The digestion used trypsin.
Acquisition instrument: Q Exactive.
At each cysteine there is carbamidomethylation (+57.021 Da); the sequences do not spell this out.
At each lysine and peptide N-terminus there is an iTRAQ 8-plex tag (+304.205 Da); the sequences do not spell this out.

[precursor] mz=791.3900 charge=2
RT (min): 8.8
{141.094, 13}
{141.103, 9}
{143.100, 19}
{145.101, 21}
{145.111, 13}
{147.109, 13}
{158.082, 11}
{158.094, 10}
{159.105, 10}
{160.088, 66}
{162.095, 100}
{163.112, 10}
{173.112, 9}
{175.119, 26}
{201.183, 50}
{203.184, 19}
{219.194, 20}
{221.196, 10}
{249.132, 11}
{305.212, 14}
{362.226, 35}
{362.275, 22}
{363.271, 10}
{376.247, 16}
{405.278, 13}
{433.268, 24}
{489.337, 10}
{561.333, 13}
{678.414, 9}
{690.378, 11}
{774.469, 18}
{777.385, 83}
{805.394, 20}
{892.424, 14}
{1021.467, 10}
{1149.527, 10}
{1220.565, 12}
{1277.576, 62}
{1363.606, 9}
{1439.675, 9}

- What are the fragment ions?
  y1 175.12, y8 777.39, y9 892.42, y10 1021.47, y11 1149.53, y12 1220.57, b2 433.27, b3 561.33, b4 690.38, b5 805.39, y1-NH3 158.09, a2 405.28

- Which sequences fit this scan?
  GAQEN[Deamidated]GTGQATSR
Confidence: 99%